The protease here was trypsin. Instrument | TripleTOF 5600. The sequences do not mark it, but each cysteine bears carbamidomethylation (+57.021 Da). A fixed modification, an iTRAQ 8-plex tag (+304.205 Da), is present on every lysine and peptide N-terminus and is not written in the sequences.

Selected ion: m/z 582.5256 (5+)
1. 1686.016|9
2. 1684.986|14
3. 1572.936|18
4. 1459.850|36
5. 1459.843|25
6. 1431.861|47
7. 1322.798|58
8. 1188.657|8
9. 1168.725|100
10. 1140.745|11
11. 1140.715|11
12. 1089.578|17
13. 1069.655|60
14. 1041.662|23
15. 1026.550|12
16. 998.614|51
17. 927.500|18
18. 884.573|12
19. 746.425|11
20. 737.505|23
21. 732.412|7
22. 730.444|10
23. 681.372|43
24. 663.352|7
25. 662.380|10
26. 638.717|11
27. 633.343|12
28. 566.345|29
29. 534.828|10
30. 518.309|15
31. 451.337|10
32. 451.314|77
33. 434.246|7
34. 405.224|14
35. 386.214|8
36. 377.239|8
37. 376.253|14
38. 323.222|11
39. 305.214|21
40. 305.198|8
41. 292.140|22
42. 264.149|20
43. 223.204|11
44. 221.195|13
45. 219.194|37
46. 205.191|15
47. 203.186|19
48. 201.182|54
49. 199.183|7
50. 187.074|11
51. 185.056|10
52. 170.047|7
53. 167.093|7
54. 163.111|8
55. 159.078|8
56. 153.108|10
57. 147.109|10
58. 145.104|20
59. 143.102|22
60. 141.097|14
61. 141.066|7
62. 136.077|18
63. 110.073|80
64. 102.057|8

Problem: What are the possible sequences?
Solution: KFNAVPGHILIDQGEDDK
Conf.: 0.99

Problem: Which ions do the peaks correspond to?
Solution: 110.073: immonium H; 292.140: int(PGH); 305.214: tag ion; 405.224: int(PGHI); 451.314: y1; 566.345: y2; 638.717: b12+++; 663.352: y3-H2O; 681.372: y3; 730.444: b8++; 737.505: b1; 884.573: b2; 998.614: b3; 1041.662: a4; 1069.655: b4; 1168.725: b5; 1322.798: b7; 1431.861: a8; 1459.850: b8; 1572.936: b9; 1686.016: b10

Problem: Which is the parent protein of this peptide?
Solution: S-formylglutathione hydrolase (Ahy_A06g026813, A0A445CLS5), residues 215 to 232; number of other genes with the same peptide: 1.

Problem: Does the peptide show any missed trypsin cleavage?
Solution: After K1; 1 in total.